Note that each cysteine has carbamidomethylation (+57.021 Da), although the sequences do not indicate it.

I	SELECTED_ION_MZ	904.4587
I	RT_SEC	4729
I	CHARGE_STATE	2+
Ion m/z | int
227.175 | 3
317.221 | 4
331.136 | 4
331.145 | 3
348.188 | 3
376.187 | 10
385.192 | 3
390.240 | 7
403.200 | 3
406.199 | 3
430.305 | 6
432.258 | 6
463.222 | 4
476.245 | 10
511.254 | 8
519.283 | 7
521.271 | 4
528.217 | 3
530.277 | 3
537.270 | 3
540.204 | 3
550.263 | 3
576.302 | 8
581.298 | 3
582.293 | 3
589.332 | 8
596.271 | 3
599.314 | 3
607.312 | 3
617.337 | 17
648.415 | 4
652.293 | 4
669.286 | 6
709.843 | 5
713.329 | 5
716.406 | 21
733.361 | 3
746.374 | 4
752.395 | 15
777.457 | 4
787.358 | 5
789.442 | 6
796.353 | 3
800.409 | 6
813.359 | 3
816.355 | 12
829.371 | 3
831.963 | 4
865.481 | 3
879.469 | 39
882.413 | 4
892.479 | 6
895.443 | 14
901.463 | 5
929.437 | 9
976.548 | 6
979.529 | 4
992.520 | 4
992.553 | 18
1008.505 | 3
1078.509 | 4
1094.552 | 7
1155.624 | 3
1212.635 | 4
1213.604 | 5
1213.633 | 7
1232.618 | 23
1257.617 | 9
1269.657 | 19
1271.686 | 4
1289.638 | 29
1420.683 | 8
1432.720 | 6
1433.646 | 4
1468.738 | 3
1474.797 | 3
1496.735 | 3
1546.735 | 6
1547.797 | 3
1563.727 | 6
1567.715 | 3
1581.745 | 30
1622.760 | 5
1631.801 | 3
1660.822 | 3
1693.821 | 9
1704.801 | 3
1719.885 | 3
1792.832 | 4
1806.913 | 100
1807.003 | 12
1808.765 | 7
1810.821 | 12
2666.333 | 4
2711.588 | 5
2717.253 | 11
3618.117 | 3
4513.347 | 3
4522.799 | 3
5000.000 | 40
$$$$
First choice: FLDYGGYLYVNAGSLR, 99%
Mods: none | Chemical formula: C85H122N20O24 | Monoisotopic mass: 1806.8941 Da | Mass error: +4.8 ppm | Cleavages seen: 10 of 15 | Measured neutral mass: 1806.903 Da | Residues whose order the peaks leave open: L2-D3, N11-A12, G13-R16
Interpreted peaks:
348.188 → a3
376.187 → b3
432.258 → y4
596.271 → b5
617.337 → y6
716.406 → y7
816.355 → b7
879.469 → y8
895.443 → p-H2O++
929.437 → b8
992.553 → y9
1155.624 → y10
1212.635 → y11
1269.657 → y12
1432.720 → y13
1660.822 → y15

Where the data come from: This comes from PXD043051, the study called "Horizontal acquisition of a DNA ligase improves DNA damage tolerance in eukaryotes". Sample species: Adineta vaga. Experimental condition: material: whole animal soluble protein extract. Protein cleavage by trypsin. The mass spectrometer was timsTOF Pro.